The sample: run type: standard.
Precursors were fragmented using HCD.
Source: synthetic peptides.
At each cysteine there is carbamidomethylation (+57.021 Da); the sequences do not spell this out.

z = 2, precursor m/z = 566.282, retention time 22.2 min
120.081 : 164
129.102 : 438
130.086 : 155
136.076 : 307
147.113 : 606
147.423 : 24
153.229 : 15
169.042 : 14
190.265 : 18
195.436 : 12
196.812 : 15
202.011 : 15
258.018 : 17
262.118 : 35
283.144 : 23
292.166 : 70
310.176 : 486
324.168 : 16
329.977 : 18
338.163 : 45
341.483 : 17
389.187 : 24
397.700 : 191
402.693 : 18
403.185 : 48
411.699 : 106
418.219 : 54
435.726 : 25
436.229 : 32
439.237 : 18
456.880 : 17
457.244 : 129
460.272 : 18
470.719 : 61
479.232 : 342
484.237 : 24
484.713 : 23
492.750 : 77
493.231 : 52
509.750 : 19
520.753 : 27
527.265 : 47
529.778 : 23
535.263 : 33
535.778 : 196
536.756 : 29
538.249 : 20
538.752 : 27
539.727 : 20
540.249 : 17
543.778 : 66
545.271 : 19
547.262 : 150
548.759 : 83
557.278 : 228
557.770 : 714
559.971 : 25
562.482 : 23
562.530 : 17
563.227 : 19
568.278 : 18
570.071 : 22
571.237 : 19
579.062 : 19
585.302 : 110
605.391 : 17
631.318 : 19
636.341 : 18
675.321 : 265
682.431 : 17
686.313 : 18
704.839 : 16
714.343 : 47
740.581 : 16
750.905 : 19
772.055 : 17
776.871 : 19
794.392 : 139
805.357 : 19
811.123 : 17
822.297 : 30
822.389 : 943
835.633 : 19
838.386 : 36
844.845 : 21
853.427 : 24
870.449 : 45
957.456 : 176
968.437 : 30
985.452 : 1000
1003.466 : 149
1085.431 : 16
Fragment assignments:
147.113  y1+
310.176  y2+
457.244  y3+
585.302  y4+
714.343  y5+
870.449  y6+
435.726  y6++
492.750  y7++
262.118  b2+
418.219  b3+
547.262  b4+
675.321  b5+
338.163  b5++
822.389  b6+
411.699  b6++
985.452  b7+
493.231  b7++
129.102  y1-H2O+
130.086  y1-NH3+
292.166  y2-H2O+
439.237  y3-H2O+
568.278  y4-NH3+
853.427  y6-NH3+
484.237  y7-NH3++
805.357  b6-NH3+
402.693  b6-H2O++
403.185  b6-NH3++
484.713  b7-NH3++
794.392  a6+
957.456  a7+
557.278  parent-H2O++
557.770  parent-NH3++
120.081  immonium F
136.076  immonium Y
Interpretation: FNREQFYK (99%)
Chemical formula: C53H74N14O14
Matched intensity: 76%
Backbone bonds with an ion: 7 of 7
Observed mass: 1130.549 Da